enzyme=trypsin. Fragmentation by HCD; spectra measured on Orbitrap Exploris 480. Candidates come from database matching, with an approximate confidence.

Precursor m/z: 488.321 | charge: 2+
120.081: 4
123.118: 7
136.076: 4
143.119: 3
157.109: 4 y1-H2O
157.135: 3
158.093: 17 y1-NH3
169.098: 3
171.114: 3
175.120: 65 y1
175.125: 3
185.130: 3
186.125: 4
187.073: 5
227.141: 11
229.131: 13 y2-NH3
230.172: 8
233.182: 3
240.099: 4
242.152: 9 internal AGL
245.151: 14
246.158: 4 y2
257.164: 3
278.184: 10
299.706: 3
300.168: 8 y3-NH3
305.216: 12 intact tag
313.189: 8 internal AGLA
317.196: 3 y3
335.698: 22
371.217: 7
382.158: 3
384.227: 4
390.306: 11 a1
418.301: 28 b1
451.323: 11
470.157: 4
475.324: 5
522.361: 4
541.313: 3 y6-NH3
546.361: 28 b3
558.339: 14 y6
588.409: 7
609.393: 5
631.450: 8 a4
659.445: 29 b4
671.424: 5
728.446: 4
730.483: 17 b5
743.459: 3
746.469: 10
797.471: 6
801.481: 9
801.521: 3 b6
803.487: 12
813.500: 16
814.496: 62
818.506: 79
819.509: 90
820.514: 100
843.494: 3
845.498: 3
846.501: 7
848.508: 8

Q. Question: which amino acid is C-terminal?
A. That is arginine (R).

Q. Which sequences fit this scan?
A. (tmtpro)-LAGLAAR
Reliability: 90%

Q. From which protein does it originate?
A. Aminomethyltransferase, mitochondrial (Amt, Q8CFA2), residues 255 to 261.